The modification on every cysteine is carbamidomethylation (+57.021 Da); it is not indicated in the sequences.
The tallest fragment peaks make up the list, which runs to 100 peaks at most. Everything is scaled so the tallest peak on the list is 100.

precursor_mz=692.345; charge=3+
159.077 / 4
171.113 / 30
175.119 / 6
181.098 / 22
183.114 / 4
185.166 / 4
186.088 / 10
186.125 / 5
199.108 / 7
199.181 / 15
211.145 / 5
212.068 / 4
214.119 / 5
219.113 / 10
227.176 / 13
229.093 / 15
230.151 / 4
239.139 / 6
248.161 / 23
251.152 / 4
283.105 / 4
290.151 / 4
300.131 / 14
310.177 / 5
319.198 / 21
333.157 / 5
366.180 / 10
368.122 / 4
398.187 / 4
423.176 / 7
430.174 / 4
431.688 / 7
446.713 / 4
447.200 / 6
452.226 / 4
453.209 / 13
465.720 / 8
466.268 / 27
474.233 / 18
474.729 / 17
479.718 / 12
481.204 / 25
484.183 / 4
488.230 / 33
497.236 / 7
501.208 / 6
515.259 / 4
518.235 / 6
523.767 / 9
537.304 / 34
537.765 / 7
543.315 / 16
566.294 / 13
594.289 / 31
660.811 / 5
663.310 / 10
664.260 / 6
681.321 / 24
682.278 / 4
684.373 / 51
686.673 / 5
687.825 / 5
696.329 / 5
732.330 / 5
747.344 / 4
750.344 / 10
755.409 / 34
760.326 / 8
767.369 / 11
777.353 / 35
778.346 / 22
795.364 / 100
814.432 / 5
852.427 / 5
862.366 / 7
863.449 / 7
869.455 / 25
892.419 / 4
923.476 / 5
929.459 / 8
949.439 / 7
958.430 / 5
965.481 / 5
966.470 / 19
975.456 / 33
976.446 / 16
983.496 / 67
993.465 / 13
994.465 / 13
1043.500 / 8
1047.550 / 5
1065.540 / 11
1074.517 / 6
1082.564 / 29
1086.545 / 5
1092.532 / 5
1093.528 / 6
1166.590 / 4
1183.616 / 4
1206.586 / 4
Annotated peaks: {"y2": 248.161, "y3": 319.198, "y4": 466.268, "y5": 537.304, "y6": 684.373, "y7": 755.409, "y8": 869.455, "y9": 983.496, "y10": 1082.564, "y11": 1183.616, "b4": 481.204, "b5": 594.289, "b6": 681.321, "b7": 795.364, "b7^2": 398.187, "b8": 892.419, "b8^2": 446.713, "b9": 993.465, "b9^2": 497.236, "b10": 1092.532, "b11": 1206.586, "b12^2": 660.811, "b13^2": 696.329, "y2-18": 230.151, "y8-17": 852.427, "y9-18": 965.481, "y9-17": 966.470, "y10-17": 1065.540, "y11-17": 1166.590, "b6-18": 663.310, "b7-18": 777.353, "b9-18": 975.456, "b9-17": 976.446, "b9-18^2": 488.230, "b10-18": 1074.517, "b10-18^2": 537.765, "b13-17^2": 687.825, "a4": 453.209, "a5": 566.294, "a7": 767.369, "parent-17^3": 686.673, "internal PT-28": 171.113, "internal PT-18": 181.098, "internal NA": 186.088, "internal VN-28": 186.125, "internal PT": 199.108, "internal VN": 214.119, "internal AF": 219.113, "internal NN": 229.093, "internal HL": 251.152, "internal AFA": 290.151, "internal NNA": 300.131, "internal NAF": 333.157, "internal DHL": 366.180, "internal DDH": 368.122, "internal NNAF": 447.200, "internal HLSN": 452.226, "b9 13C": 994.465, "b10 13C": 1093.528}
Proposed peptides:
#1 LDDHLSNPTVNNAFAFATK	99%
Modified residues: none
Chemical formula: C92H139N25O30
Bond coverage: 14 of 18
Residues whose order the peaks leave open: L1-H4, T18-K19

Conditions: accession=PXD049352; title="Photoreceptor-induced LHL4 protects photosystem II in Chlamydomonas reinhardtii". Taxonomy: Chlamydomonas reinhardtii. Proteolysis was carried out with trypsin. Recorded on Orbitrap Exploris 480.